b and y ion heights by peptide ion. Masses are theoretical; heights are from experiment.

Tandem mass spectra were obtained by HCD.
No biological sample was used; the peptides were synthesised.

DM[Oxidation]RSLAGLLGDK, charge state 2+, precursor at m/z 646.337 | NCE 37
319.161,999 (y3)
147.113,709 (y1)
262.140,490 (y2)
432.245,460 (y4)
860.429,310 (b8)
588.824,300 (y11++)
747.345,270 (b7)
602.351,150 (y6)
673.388,130 (y7)
873.504,130 (y9)
973.514,70 (b9)
515.306,60 (y10++)
545.329,60 (y5)
786.472,60 (y8)
1030.535,60 (b10)
690.324,50 (b6)
1145.562,50 (b11)
263.070,30 (b2)
419.171,30 (b3)
619.287,30 (b5)
374.176,20 (b7++)
430.718,20 (b8++)
506.203,20 (b4)
1029.605,10 (y10)

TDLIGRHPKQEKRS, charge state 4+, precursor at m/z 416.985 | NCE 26
483.620,999 (y12+++)
521.962,789 (y13+++)
445.925,300 (y11+++)
436.751,190 (y7++)
408.230,180 (y10+++)
217.082,140 (b2)
611.842,90 (y10++)
668.384,60 (y11++)
647.347,40 (y5)
291.503,30 (y7+++)
330.166,30 (b3)
390.246,20 (y3)
397.219,20 (b7++)
505.281,20 (y8++)
519.289,20 (y4)
388.225,10 (y6++)

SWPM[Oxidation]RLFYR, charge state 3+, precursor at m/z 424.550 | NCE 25
499.766,999 (y7++)
274.119,130 (b2)
175.119,10 (y1)
451.239,10 (y6++)